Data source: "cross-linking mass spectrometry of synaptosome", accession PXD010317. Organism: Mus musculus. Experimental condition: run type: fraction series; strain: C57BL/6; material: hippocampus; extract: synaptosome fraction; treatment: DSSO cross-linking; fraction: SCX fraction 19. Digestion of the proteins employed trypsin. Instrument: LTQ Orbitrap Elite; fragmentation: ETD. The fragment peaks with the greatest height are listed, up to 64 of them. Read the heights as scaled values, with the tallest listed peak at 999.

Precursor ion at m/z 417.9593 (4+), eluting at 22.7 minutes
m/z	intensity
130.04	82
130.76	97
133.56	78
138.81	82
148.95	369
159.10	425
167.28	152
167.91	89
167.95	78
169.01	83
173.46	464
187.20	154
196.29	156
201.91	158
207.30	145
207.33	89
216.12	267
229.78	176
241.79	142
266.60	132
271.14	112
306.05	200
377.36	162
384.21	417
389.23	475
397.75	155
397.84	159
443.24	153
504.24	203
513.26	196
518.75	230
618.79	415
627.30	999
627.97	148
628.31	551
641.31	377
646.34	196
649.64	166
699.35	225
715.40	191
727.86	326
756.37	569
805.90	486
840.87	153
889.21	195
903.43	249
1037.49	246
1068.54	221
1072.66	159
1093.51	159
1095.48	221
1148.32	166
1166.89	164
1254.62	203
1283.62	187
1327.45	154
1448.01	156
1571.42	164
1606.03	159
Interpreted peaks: 443.24 (y5); 159.10 (z1); 216.12 (z2); 384.21 (z8++); 641.31 (z13++); 389.23 (c4); 903.43 (c9); 699.35 (c14++); 727.86 (c15++); 756.37 (c16++)
Call: AGSRDAAQERPSGPGGR
How sure: 0.90
Close rivals: -
Mods: none | Mass error: -0.4 ppm | Bonds covered: 5 of 16 | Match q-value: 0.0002 | Neutral mass: 1667.808 Da